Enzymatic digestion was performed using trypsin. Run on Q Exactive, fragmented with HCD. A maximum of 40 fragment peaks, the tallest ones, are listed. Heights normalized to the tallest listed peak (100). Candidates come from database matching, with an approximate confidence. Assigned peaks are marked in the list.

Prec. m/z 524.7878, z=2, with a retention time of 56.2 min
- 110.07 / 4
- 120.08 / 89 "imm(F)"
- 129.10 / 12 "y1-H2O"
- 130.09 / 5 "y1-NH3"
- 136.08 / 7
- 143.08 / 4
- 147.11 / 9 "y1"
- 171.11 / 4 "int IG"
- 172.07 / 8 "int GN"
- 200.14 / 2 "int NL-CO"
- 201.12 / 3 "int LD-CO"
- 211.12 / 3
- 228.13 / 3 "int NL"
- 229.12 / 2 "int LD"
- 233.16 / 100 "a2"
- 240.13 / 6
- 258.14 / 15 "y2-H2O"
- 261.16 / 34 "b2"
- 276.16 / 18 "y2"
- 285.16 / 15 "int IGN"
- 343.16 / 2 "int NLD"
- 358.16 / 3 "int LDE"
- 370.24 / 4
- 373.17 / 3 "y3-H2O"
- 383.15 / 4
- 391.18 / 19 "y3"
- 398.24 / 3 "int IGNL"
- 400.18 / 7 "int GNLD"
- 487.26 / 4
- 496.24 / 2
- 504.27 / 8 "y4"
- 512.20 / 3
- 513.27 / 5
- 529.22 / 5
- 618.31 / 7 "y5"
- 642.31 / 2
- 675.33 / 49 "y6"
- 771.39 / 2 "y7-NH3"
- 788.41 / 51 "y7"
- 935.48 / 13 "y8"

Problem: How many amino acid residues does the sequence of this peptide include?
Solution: It has 9 residues.

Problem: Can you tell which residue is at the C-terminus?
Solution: The residue is lysine (K).

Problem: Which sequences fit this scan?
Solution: LFIGNLDEK (prob. 0.99)

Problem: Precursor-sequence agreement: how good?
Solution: Expected m/z 524.7873; deviation +0.9 ppm.

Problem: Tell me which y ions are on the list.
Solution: y1, y2, y3, y4, y5, y6, y7 and y8.

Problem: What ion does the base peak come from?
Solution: The signal at m/z 233.16 is annotated a2: the first 2 residues (LF), charge 1+, minus CO.